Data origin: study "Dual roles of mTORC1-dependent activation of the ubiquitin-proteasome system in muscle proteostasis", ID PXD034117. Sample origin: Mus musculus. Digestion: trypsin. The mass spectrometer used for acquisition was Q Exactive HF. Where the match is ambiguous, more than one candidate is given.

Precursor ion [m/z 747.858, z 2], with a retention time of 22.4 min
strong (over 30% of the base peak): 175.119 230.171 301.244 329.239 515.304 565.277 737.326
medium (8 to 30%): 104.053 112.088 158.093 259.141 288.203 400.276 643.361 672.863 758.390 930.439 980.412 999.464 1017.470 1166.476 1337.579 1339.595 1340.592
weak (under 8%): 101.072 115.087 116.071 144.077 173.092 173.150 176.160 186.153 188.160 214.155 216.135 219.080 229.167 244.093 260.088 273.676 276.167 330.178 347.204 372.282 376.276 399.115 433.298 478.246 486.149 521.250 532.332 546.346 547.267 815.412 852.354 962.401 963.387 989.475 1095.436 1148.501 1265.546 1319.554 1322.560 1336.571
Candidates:
1. [TMT6plex]-VADQDGDSMATR | firm, 99%
Elemental formula: C56[13C]4H100N17[15N]O24S
Calculated monoisotopic mass: 1493.6983 Da
Share of listed intensity explained: 81%
Bond coverage: 11 of 11
Source protein: Reticulocalbin-3 (Rcn3, Q8BH97)
Position in protein: 174-185
Protein's organism: Mus musculus
Stretches of unproven order: none
Peak identities:
175.119	y1
276.167	y2
347.204	y3
478.246	y4
565.277	y5
737.326	y7
852.354	y8
980.412	y9
1095.436	y10
1166.476	y11
329.239	b1
400.276	b2
515.304	b3
643.361	b4
758.390	b5
815.412	b6
930.439	b7
1017.470	b8
1148.501	b9
158.093	y1-17
259.141	y2-17
330.178	y3-17
547.267	y5-18
962.401	y9-18
963.387	y9-17
999.464	b8-18
301.244	a1
372.282	a2
989.475	a8
173.092	internal AT
219.080	internal SM
244.093	internal DQ
260.088	internal GDS
101.072	immonium Q
104.053	immonium M
112.088	immonium R-17
230.171	whole tag